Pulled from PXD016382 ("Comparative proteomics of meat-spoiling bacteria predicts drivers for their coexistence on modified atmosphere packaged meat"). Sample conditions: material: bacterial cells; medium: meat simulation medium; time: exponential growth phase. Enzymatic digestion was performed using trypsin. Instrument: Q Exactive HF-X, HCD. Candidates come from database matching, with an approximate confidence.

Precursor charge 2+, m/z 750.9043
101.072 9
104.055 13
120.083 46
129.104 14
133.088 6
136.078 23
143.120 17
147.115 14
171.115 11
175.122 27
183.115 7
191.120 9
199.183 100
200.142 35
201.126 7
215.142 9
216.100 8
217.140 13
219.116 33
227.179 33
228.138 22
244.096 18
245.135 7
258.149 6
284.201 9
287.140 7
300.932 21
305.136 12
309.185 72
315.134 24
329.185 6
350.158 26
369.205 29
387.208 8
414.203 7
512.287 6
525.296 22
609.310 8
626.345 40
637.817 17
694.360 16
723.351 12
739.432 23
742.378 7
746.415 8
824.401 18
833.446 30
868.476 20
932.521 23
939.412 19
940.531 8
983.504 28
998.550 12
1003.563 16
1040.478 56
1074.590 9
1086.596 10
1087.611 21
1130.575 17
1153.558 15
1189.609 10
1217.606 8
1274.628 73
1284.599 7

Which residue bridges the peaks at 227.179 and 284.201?
Gap of 57.022 observed, consistent with residue mass 57.021 for glycine (G).

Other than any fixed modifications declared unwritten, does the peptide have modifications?
No modification to report.

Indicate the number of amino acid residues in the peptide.
It contains 14 residues.

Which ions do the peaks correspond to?
y1 +R = 175.122, y3 +GH = 369.205, y5 +GV = 525.296, y6 +T = 626.345, y7 +I = 739.432, y8 +E = 868.476, y9 +D = 983.504, y10 +F = 1130.575, y11 +S = 1217.606, y11 2+ = 609.310, y12 +G = 1274.628, y12 2+ = 637.817, y13 2+ +I = 694.360, b2 +II = 227.179, b3 +G = 284.201, a2 = 199.183, internal-IG-CO = 143.120, internal-IG = 171.115, internal-IT = 215.142, internal-IGS = 258.149, imm(F) = 120.083

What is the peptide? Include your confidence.
IIGSFDEITGVGHR (prob. 99%)
Probably co-isolated: FAMITDTGYVNDR [z=2] - b2 = 219.116, b3 = 350.158, y6 = 723.351, y7 = 824.401, y9 = 1040.478, y10 = 1153.558, y11 = 1284.599